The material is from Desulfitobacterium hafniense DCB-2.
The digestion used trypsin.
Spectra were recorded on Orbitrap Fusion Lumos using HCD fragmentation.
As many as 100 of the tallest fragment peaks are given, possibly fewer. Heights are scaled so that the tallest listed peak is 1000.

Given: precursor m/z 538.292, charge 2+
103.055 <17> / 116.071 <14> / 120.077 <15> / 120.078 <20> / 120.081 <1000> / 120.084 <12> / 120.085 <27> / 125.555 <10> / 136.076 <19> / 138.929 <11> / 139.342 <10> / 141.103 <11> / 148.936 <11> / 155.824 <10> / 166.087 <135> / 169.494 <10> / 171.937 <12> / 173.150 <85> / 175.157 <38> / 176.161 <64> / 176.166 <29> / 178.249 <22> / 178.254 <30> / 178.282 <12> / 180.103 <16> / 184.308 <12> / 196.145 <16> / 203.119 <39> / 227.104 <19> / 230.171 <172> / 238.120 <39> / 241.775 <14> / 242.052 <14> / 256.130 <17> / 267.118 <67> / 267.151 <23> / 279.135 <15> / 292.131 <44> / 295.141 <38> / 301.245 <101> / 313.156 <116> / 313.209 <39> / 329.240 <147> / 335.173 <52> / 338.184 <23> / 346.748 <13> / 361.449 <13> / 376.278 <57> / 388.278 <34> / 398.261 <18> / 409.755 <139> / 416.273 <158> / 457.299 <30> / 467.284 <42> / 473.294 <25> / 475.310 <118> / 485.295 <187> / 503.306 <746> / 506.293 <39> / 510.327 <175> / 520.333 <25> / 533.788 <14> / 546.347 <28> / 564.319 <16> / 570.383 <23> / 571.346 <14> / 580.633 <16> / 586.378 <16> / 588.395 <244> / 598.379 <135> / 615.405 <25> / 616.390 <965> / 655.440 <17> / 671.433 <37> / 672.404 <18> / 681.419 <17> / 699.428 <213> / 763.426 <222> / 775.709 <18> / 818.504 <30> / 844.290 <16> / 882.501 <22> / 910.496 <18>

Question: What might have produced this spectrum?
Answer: (+229.16)-VSSLM(+15.99)FF, firm, 99%

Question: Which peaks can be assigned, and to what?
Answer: 120.081 = imm. F, 616.390 = b4, 503.306 = b3, 588.395 = a4, 763.426 = b5, 699.428 = b5-CH4SO, 485.295 = b3-H2O, 230.171 = whole tag, 416.273 = b2, 329.240 = b1, 166.087 = y1, 598.379 = b4-H2O, 475.310 = a3, 313.156 = y2, 301.245 = a1, 506.293 = p-CH4SO++, 388.278 = a2, 882.501 = a6, 398.261 = b2-H2O, 910.496 = b6

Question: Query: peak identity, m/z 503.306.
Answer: It is b3 at m/z 503.306: the first 3 residues (VSS), charge 1+.

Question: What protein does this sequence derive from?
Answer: Radical SAM domain protein (Dhaf_2925, B8FYM5), residues 341 to 347.